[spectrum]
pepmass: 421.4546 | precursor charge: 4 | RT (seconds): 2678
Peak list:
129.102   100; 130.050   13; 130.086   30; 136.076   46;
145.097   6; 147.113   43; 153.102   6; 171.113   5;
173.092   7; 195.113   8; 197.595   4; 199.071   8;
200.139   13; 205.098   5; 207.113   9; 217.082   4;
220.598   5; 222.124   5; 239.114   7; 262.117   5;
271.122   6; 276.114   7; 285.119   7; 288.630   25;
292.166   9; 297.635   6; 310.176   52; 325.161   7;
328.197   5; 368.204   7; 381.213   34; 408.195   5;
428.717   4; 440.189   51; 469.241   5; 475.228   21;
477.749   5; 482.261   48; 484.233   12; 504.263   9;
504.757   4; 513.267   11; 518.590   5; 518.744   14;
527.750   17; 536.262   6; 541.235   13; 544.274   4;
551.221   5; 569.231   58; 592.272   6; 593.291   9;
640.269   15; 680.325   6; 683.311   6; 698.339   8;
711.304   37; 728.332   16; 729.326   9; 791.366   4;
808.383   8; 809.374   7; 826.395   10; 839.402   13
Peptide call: EGRDEAAKQSETAYK
Est. probability: 99%
Molecular formula: C69H111N21O28
Share of listed intensity explained: 76%
From protein: 14-3-3 domain-containing protein (NEMVEDRAFT_v1g104509, A7S4S2)
Species: Nematostella vectensis
Observed mass: 1681.789 Da
Residues whose order the peaks leave open: G2-A6, S10-E11
Peak labels: 147.113 [y1 +K], 310.176 [y2 +Y], 381.213 [y3 +A], 482.261 [y4 +T], 698.339 [y6 +SE], 826.395 [y7 +Q], 477.749 [y8++ +K], 513.267 [y9++ +A], 518.590 [y14+++], 129.102 [y1-H2O], 130.086 [y1-NH3], 292.166 [y2-H2O], 593.291 [y5-H2O], 680.325 [y6-H2O], 808.383 [y7-H2O], 809.374 [y7-NH3], 504.263 [y9-H2O++], 504.757 [y9-NH3++], 325.161 [b3-H2O], 440.189 [b4-H2O], 220.598 [b4-H2O++], 569.231 [b5-H2O], 285.119 [b5-H2O++], 640.269 [b6-H2O], 711.304 [b7-H2O], 839.402 [b8-H2O], 484.233 [b9-H2O++], 527.750 [b10-H2O++], 592.272 [b11-H2O++], 145.097 [int(TA-CO)], 173.092 [int(TA)], 199.071 [int(SE-H2O)], 200.139 [int(AK)], 217.082 [int(SE)], 328.197 [int(AKQ)], 136.076 [imm Y]

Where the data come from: Species of origin: Nematostella vectensis. The digestion used trypsin. Acquisition details: instrument Q Exactive, fragmentation HCD.